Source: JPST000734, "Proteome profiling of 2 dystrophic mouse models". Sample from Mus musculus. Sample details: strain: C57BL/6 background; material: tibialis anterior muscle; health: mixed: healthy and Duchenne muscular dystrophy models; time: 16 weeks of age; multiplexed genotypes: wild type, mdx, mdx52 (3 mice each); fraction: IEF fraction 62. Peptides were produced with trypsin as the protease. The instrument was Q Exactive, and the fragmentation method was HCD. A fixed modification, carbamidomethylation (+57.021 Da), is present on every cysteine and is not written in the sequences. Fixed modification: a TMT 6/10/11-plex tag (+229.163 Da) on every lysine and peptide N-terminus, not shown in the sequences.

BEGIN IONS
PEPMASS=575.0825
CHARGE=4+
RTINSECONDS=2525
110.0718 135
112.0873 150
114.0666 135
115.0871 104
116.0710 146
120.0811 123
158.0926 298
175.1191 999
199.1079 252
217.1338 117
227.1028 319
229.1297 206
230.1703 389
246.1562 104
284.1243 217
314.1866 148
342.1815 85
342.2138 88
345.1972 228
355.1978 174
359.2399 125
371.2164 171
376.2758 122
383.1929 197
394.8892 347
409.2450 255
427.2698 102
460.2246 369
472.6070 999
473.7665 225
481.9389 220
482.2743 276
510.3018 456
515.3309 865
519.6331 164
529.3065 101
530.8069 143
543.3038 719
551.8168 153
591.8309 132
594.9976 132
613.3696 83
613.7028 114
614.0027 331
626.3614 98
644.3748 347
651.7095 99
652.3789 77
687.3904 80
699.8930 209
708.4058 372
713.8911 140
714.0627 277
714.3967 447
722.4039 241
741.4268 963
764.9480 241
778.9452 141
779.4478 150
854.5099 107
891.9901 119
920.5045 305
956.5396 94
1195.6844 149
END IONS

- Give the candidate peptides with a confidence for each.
  DDKERPPFIPEGVIAR
Confidence: near certain

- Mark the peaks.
  y1 at 175.12, y2 at 246.16, y3 at 359.24, y5 at 515.33, y6 at 644.37, y7 at 741.43, y7^2 at 371.22, y8 at 854.51, y11 at 1195.68, y14^3 at 613.37, y15^3 at 651.71, b1 at 345.20, b2 at 460.22, b3^2 at 409.25, b4^2 at 473.77, b5^2 at 551.82, b8^2 at 722.40, b8^3 at 481.94, b9^2 at 778.95, b9^3 at 519.63, b11^2 at 891.99, b11^3 at 595.00, b12^2 at 920.50, b12^3 at 614.00, b15^3 at 708.41, y1-NH3 at 158.09, y2-NH3 at 229.13, y3-NH3 at 342.21, y6-H2O at 626.36, b5-NH3^2 at 543.30, b6-NH3^2 at 591.83, b8-NH3^2 at 713.89, int PE-CO at 199.11, int PE at 227.10, int PEG at 284.12, int PPF at 342.18, int PEGV at 383.19, immonium R-NH3 at 112.09, immonium F at 120.08, whole tag at 230.17, b8^3 M+1 at 482.27, y14^3 M+1 at 613.70, b9^2 M+1 at 779.45